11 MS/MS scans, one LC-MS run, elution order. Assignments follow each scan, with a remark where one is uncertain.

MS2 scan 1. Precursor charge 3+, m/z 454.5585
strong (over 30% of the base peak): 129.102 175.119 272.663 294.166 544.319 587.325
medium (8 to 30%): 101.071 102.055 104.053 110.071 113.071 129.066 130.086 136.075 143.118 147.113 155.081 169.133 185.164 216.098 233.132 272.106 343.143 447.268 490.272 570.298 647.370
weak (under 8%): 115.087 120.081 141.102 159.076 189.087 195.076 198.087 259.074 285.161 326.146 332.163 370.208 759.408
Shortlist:
#1 GASQAGMTAPGTR[Deamidated]R - 0.35
Ion assignments:
101.07,a2
104.05,imm. M
129.07,b2
155.08,internal PG
159.08,internal AS
175.12,y1
198.09,b3-H2O
216.10,b3
285.16,y5-H2O 2+
294.17,y5 2+
326.15,b4-H2O
490.27,y4
570.30,y5-NH3
587.33,y5
759.41,y7

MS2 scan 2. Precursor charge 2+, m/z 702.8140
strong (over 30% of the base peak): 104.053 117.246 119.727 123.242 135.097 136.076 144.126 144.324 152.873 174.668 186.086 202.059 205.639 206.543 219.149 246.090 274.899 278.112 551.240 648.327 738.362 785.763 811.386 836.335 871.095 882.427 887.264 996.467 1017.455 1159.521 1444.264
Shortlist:
#1 MNYNAYGLESSR - 0.90
Ion assignments:
104.05,imm. M
136.08,imm. Y
246.09,b2
648.33,y6
811.39,y7
882.43,y8
996.47,y9
1159.52,y10

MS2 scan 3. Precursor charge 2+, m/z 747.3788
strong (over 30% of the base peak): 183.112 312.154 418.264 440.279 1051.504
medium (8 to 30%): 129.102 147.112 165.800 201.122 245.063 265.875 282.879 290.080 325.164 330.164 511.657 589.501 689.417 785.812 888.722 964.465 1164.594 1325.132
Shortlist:
#1 LSEISC[Carbamidomethyl]DSLASALK - 0.99
Ion assignments:
129.10,y1-H2O
147.11,y1
183.11,b2-H2O
201.12,b2
312.15,b3-H2O
330.16,b3
418.26,y4
689.42,y7
964.47,y9
1051.50,y10
1164.59,y11

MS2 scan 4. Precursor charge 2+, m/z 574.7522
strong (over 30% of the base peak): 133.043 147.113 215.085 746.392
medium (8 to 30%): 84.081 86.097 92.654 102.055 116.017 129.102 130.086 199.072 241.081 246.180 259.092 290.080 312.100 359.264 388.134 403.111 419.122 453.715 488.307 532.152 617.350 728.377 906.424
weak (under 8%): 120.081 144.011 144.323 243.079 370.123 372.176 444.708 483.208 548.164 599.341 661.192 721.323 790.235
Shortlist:
#1 C[Pyro-carbamidomethyl]VC[Carbamidomethyl]EEELVK - 0.75
Ion assignments:
84.08,imm. K-NH3
86.10,imm. L/I
102.06,imm. E
116.02,a1
129.10,y1-H2O
130.09,y1-NH3
133.04,imm. C(cam)
147.11,y1
215.09,a2
241.08,internal EE-H2O
243.08,b2
246.18,y2
259.09,internal EE
290.08,internal C[Carbamidomethyl]E
359.26,y3
370.12,internal EEE-H2O
372.18,internal EEL
388.13,internal EEE
403.11,b3
419.12,internal C[Carbamidomethyl]EE
444.71,y7-H2O 2+
453.72,y7 2+
488.31,y4
532.15,b4
548.16,internal C[Carbamidomethyl]EEE
599.34,y5-H2O
617.35,y5
661.19,b5
728.38,y6-H2O
746.39,y6
790.24,b6
906.42,y7

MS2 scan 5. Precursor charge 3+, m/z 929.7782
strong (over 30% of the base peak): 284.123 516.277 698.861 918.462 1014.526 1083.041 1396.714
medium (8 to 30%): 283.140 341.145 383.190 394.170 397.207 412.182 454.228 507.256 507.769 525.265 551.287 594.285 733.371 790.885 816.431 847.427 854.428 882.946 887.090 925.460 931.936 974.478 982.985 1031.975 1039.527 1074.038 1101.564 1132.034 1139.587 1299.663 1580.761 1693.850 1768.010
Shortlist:
#1 AGPGELSLEAALDS[Phospho]PPTSPTGSRPGSGAK - 0.99
Ion assignments:
283.14,b4
284.12,internal PGE
341.15,internal GPGE
383.19,internal PPTS
394.17,b5-H2O
397.21,internal PGEL
412.18,b5
507.26,b6-H2O
507.77,y11 2+
516.28,y6
525.27,b6
551.29,y12 2+
594.29,b7-H2O
698.86,y15 2+
733.37,y16-H3PO4 2+
790.89,y17-H3PO4 2+
816.43,y9
847.43,y18-H3PO4 2+
854.43,b9
882.95,y19-H3PO4 2+
887.09,y27 3+
918.46,y20-H3PO4 2+
925.46,b10
931.94,y19 2+
982.99,y21-H3PO4 2+
1014.53,y11
1031.98,y21 2+
1039.53,y22-H3PO4 2+
1083.04,y23-H3PO4 2+
1101.56,y12
1132.03,y23 2+
1139.59,y24-H3PO4 2+
1299.66,y14
1396.71,y15
1580.76,y17-H3PO4
1693.85,y18-H3PO4

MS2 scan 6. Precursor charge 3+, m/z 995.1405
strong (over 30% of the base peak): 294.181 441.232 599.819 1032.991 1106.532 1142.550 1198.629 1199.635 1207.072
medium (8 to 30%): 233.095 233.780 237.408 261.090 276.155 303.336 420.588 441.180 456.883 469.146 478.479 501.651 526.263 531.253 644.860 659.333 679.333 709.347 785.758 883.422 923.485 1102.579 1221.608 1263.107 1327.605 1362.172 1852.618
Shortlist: unassigned

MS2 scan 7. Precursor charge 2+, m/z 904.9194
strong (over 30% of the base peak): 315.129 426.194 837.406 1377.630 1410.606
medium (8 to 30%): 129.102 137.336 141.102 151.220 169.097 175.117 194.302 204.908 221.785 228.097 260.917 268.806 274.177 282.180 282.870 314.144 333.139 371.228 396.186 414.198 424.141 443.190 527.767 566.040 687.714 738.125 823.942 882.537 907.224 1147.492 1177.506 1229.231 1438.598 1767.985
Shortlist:
#1 SSASVPNVDDPEAFPALA, carrying a sodium ion in place of a proton (+21.982 Da) at an undetermined site - 0.40
Ion assignments:
228.10,b3-H2O
274.18,y3
282.18,internal PAL
315.13,b4-H2O
333.14,b4
371.23,y4
414.20,b5-H2O
426.19,internal PNVD
837.41,y8
1377.63,y13
1410.61,a14
1438.60,b14

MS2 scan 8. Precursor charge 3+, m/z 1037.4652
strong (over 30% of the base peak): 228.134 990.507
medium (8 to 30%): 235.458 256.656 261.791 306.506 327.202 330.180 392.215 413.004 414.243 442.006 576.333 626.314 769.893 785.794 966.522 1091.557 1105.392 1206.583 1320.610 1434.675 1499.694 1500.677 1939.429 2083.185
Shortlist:
#1 YNNDDSLGIAFM[Oxidation]GNFNNDTPSTEALSSAK isolated at M+1 - 0.85
Ion assignments:
392.22,y4
576.33,y6
990.51,y10
1091.56,y11
1206.58,y12
1320.61,y13
1434.68,y14

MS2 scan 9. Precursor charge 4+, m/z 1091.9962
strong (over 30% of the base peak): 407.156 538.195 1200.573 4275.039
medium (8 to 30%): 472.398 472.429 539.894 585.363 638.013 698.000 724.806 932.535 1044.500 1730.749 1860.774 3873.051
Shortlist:
#1 DYQMVDIN[Deamidated]DSYLTLM[Oxidation]DDSGDTREDLKLPEGDLGQDIEK isolated at M+1 - 0.45
#2 DYQMVDINDSYLTLM[Oxidation]DDSGDTREDLKLPEGDLGQDIEK isolated at M+2 - 0.15
Ion assignments (best match):
407.16,b3
538.20,b4
1200.57,y11

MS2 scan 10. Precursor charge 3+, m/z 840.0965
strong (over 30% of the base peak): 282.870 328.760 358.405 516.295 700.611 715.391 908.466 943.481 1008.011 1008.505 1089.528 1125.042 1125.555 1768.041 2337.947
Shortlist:
#1 LGVAYEAPTVATGFGAYLAQPLMR with a sodium ion in place of a proton (+21.982 Da) (unlocalised) - 0.40
Ion assignments:
516.30,y4
715.39,y6
1008.01,y19 2+
1008.51,y19 2+ M+1
1089.53,y20 2+
1125.04,y21 2+

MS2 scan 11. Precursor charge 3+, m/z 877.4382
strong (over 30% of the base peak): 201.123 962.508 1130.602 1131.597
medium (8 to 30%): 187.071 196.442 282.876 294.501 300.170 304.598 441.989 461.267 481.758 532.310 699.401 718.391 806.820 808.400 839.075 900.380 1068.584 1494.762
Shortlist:
#1 SLLGGAVTEVEEGEEPAPFWASLGGK - 0.90
Ion assignments:
187.07,internal EG
201.12,b2
461.27,y5
481.76,y9 2+
532.31,y6
699.40,b8
718.39,y7
962.51,y9
1130.60,y11
1131.60,y11 M+1

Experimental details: Material from Sparus aurata was analysed. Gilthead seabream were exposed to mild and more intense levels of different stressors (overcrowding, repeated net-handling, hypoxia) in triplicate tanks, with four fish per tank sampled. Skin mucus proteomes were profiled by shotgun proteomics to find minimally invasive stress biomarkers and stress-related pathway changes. Experimental condition: material: skin mucus; treatment: hypoxia. Protein digestion was performed with trypsin. MS instrument: Q Exactive.